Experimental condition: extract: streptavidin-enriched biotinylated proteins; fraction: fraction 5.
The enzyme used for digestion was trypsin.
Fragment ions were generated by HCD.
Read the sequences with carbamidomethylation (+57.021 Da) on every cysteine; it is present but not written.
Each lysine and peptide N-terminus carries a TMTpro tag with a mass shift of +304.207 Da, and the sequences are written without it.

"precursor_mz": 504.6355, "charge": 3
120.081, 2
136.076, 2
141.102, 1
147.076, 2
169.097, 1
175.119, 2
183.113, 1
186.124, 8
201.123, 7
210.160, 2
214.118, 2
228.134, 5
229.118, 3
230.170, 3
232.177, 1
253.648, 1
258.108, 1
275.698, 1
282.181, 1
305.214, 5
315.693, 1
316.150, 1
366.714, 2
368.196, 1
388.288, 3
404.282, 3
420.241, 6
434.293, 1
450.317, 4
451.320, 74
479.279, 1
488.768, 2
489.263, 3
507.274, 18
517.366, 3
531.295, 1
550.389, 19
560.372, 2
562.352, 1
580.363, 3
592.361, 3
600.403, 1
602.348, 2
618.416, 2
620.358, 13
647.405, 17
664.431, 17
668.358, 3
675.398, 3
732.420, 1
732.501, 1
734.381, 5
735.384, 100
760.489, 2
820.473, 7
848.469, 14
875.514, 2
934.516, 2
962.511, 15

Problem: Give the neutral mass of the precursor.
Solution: Applying (m/z − 1.00728) × 3 yields 1510.885 Da.

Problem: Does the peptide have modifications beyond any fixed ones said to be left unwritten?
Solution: No, there is none to report.

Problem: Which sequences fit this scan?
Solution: DSLDINVK, probability 0.99

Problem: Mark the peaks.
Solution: 451.320 -> y1, 550.389 -> y2, 275.698 -> y2++, 664.431 -> y3, 420.241 -> b1, 507.274 -> b2, 620.358 -> b3, 735.384 -> b4, 848.469 -> b5, 962.511 -> b6, 434.293 -> y1-NH3, 647.405 -> y3-NH3, 760.489 -> y4-NH3, 875.514 -> y5-NH3, 489.263 -> b2-H2O, 602.348 -> b3-H2O, 479.279 -> a2, 592.361 -> a3, 820.473 -> a5, 934.516 -> a6, 183.113 -> int SL-H2O, 186.124 -> int NV-CO, 201.123 -> int SL, 214.118 -> int NV, 228.134 -> int IN, 229.118 -> int LD, 316.150 -> int SLD, 305.214 -> intact tag